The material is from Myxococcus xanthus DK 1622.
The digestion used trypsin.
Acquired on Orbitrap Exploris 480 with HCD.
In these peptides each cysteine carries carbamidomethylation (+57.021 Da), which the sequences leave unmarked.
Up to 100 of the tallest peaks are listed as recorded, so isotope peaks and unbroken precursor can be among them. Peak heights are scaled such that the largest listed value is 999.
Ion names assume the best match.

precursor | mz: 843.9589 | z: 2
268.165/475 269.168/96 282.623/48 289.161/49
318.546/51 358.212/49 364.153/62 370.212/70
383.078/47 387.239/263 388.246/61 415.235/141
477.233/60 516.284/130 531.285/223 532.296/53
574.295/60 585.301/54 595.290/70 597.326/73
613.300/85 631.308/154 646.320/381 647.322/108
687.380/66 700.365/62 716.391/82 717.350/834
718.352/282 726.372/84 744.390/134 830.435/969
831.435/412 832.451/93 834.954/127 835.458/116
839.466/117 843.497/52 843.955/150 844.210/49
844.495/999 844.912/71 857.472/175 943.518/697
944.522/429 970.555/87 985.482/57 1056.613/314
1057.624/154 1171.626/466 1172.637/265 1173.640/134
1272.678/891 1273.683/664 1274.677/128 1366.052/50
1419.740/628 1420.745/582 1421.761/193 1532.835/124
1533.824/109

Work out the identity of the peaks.
y7 830.44 | y11 1272.68 | y6 717.35 | y8 943.52 | y11 isotope 1273.68 | y12 1419.74 | y12 isotope 1420.75 | b3 268.17 | y10 1171.63 | y8 isotope 944.52 | y7 isotope 831.44 | y5 646.32 | y9 1056.61 | y6 isotope 718.35 | y10 isotope 1172.64 | a4 387.24 | y4 531.29 | y12 2nd isotope 1421.76 | b8 857.47 | y9 isotope 1057.62 | b6 631.31 | prec++ 843.96 | b4 415.24 | b7 744.39 | y10 2nd isotope 1173.64 | b5 516.28 | y11 2nd isotope 1274.68 | prec-H2O++ 834.95 | y13 1532.84 | b8-H2O 839.47 | prec-H2O++ isotope 835.46 | y5 isotope 647.32 | b3 isotope 269.17 | b9 970.56 | b6-H2O 613.30 | b7-H2O 726.37 | a7 716.39 | a4 isotope 388.25 | int. IFTD 477.23 | int. PIF 358.21 | y2 289.16

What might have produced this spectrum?
GPIFTDLLLADEINR (99%)

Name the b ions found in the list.
b3, b4, b5, b6, b7, b8 and b9.